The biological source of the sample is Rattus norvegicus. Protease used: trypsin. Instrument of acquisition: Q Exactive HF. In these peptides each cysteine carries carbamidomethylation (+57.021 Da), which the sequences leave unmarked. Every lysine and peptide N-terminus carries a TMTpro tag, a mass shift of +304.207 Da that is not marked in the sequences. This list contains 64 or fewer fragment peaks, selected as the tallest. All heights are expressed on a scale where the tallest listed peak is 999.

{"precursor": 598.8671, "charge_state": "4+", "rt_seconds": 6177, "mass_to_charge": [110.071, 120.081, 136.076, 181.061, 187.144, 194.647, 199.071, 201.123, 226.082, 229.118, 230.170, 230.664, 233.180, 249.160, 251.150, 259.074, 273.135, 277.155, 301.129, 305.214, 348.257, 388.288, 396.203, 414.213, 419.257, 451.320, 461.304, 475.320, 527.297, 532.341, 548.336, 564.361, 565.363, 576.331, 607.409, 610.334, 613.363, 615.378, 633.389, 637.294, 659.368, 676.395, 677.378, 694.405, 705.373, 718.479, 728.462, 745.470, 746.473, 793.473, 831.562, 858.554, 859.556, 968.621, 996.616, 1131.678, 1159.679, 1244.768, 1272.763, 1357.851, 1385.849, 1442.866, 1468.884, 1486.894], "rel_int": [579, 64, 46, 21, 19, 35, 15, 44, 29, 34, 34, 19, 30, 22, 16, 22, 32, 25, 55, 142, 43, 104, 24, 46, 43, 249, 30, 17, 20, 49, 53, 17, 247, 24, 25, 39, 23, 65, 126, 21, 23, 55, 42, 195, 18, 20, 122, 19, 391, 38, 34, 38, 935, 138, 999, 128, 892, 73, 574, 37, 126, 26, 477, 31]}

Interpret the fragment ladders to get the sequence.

The precursor ion (m/z 598.8671, charge 4+) has a neutral mass of 2391.439 Da.

Beginning at water plus a proton (19.018), read the y ions from the C-terminus:
y1 451.320: +432.302 = K(+304.21)
y2 565.363: +114.043 = N
y3 694.405: +129.042 = E
y4 793.473: +99.068 = V
Last y ion to MH+: 1598.97 = an open gap

Take a proton (1.007) as the start and read the b series from the N-terminus:
b1 419.257: +418.250 = N with the terminal +304.21
b2 532.341: +113.084 = L/I
b3 633.389: +101.048 = T
b4 746.473: +113.084 = L/I
b5 859.556: +113.083 = L/I
b6 996.616: +137.060 = H
b7 1159.679: +163.063 = Y
b8 1272.763: +113.084 = L/I
b9 1385.849: +113.086 = L/I
b10 1486.894: +101.045 = T

Joining the ladders at b 1486.894 and y 793.473: 113.09 = L/I

The matching sequence is NITLLHYLITIVENK, which has a calculated mass of 2391.439 Da. The masses do not tell L from I, so that choice is not read from the ladders.

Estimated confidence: very high, 99%
Matched peaks:
451.320: y1
565.363: y2
694.405: y3
793.473: y4
419.257: b1
532.341: b2
633.389: b3
746.473: b4
859.556: b5
996.616: b6
1159.679: b7
1272.763: b8
1385.849: b9
1486.894: b10
548.336: y2-NH3
676.395: y3-H2O
677.378: y3-NH3
615.378: b3-H2O
728.462: b4-H2O
1468.884: b10-H2O
718.479: a4
831.562: a5
968.621: a6
1131.678: a7
1244.768: a8
1357.851: a9
201.123: internal-VE-CO
229.118: internal-VE
249.160: internal-YL-CO
251.150: internal-LH
273.135: internal-HY-CO
277.155: internal-YL
301.129: internal-HY
414.213: internal-LHY
527.297: internal-LLHY
110.071: immonium H
136.076: immonium Y
305.214: intact tag